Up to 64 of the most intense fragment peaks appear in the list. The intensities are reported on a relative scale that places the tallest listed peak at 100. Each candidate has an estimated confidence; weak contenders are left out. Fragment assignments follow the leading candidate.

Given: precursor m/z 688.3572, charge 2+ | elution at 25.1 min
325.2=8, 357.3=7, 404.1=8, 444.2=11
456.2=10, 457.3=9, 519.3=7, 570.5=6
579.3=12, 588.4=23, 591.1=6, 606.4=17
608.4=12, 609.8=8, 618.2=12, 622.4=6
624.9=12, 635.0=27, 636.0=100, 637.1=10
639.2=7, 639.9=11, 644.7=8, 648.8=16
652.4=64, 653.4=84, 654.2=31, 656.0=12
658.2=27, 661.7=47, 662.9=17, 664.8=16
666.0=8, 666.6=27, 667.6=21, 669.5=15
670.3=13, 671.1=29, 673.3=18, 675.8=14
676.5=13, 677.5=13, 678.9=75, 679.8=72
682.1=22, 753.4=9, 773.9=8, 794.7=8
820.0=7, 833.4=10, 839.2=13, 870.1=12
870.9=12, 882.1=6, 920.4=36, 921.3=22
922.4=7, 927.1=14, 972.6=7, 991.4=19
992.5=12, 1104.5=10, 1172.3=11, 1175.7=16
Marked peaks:
404.1	y4
519.3	y5
606.4	y6
833.4	y8
920.4	y9
991.4	y10
1104.5	y11
1175.7	y12
456.2	b5
972.6	b10
753.4	b8-NH3
357.3	a4
588.4	y12(2+) or y6-H2O
678.9	prec-H2O(2+)
921.3	y9+i
992.5	y10+i
Plausible peptides:
- VTAIASNLSDEAGK (very high)
Formula: C57H98N16O23 | Matched intensity: 23% | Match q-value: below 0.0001 | Source protein: PHP domain-containing protein (B2M23_13265, A0AAC9QVE8) | Protein positions: 123-136 | Taxon: Eubacterium limosum | Order not shown by the fragments: V1-T2, N7-L8, E11-K14

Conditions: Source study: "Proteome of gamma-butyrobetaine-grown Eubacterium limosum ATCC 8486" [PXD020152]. Biological source: Eubacterium limosum. Protein cleavage by trypsin. Analysis was carried out on Orbitrap Fusion. Low-resolution MS/MS; allow 0.5 m/z on fragment masses.